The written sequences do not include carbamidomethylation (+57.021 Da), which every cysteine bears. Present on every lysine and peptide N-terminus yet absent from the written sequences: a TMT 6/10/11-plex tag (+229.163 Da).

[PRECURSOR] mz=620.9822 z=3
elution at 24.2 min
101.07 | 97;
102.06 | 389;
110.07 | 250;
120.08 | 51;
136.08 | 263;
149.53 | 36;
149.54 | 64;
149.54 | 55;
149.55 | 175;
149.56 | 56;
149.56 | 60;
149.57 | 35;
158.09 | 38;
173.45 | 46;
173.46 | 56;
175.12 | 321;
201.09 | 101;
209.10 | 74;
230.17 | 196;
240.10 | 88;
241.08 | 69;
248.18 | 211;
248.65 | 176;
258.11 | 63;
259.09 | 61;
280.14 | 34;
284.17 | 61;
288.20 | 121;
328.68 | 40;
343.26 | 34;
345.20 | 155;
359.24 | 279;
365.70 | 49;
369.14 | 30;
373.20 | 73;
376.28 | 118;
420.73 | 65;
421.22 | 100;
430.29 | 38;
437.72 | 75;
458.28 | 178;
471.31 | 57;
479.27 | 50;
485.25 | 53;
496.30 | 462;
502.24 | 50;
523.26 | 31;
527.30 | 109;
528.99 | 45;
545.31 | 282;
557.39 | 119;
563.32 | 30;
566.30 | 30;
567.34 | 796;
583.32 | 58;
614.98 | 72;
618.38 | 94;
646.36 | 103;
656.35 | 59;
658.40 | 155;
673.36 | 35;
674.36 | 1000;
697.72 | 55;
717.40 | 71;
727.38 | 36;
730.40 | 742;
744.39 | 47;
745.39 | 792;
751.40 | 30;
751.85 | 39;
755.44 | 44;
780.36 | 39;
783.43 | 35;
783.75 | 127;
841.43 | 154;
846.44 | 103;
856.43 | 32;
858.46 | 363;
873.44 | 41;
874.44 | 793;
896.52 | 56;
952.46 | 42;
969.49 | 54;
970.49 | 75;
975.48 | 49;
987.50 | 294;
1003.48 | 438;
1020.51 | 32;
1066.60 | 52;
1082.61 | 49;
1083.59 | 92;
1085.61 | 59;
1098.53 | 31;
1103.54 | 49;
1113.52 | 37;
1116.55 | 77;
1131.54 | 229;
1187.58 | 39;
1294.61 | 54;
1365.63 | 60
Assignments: y1+ (175.12), y2+ (288.20), y3+ (359.24), y4+ (496.30), y4++ (248.65), y5+ (567.34), y5++ (284.17), y6+ (730.40), y6++ (365.70), y7+ (858.46), y8+ (987.50), y9+ (1116.55), y10+ (1187.58), b1+ (345.20), b2+ (458.28), b3+ (545.31), b4+ (674.36), b5+ (745.39), b6+ (874.44), b7+ (1003.48), b8+ (1131.54), b9+ (1294.61), b10+ (1365.63), b11++ (751.85), y1-NH3+ (158.09), y4-NH3+ (479.27), y7-NH3+ (841.43), y7-NH3++ (421.22), y8-H2O+ (969.49), y8-H2O++ (485.25), y9-H2O+ (1098.53), b3-H2O+ (527.30), b4-H2O+ (656.35), b5-H2O+ (727.38), b6-H2O+ (856.43), b8-H2O+ (1113.52), a2+ (430.29), a4+ (646.36), a5+ (717.40), a6+ (846.44), a7+ (975.48), a8+ (1103.54), precursor-H2O+++ (614.98), EA internal (201.09), AH internal (209.10), EQ-H2O internal (240.10), EE-H2O internal (241.08), EQ internal (258.11), EE internal (259.09), AHA internal (280.14), imm(Q) (101.07), imm(E) (102.06), imm(H) (110.07), imm(Y) (136.08), whole tag (230.17)
Match: DLSEAEEQYAHALR (very strong, 99%)
Modifications: only the fixed ones; Monoisotopic mass: 1859.9216 Da; Backbone bonds with an ion: 13 of 13; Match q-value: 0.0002; Protein's organism: Homo sapiens; Observed mass: 1859.925 Da; Order not shown by the fragments: none

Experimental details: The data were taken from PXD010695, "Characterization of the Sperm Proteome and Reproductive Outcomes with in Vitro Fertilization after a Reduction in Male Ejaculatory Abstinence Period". The sample derives from Homo sapiens. Digested with trypsin. Acquisition details: instrument Orbitrap Fusion, fragmentation HCD.